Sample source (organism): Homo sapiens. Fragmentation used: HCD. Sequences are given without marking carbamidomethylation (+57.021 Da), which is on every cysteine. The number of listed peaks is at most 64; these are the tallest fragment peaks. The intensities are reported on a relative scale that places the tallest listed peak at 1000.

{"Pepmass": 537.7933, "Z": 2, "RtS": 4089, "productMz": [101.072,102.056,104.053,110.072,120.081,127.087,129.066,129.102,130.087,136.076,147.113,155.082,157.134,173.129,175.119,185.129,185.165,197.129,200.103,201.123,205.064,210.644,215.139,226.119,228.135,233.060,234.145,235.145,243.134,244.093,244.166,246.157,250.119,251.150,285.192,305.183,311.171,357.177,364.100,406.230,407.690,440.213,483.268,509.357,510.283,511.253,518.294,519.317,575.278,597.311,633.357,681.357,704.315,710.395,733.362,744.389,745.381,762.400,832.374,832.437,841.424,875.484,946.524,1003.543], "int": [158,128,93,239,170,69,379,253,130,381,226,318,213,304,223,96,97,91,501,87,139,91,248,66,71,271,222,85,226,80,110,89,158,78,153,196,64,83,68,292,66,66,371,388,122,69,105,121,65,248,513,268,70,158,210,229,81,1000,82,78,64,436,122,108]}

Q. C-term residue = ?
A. Lysine, K.

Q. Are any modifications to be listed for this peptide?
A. Yes. The peptide carries the following: deamidation on Q5.

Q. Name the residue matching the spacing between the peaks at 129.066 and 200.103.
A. A gap of 71.037 fits alanine (A), residue mass 71.037.

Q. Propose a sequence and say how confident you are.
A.
- AGALQ(deam)NLTASK | probable

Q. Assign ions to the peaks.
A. a2 (101.072); b2 (129.066); y1-H2O (129.102); y1-NH3 (130.087); y1 (147.113); b3 (200.103); y2 (234.145); y3 (305.183); internal LQ(deam)N (357.177); y4 (406.230); y5 (519.317); y6 (633.357); y7-H2O (744.389); y7-NH3 (745.381); y7 (762.400); y8 (875.484); y9 (946.524); y10 (1003.543)

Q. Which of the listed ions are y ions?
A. y1, y2, y3, y4, y5, y6, y7, y8, y9 and y10.

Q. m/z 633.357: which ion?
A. m/z 633.357, ion y6, the last 6 residues (NLTASK), charge 1+.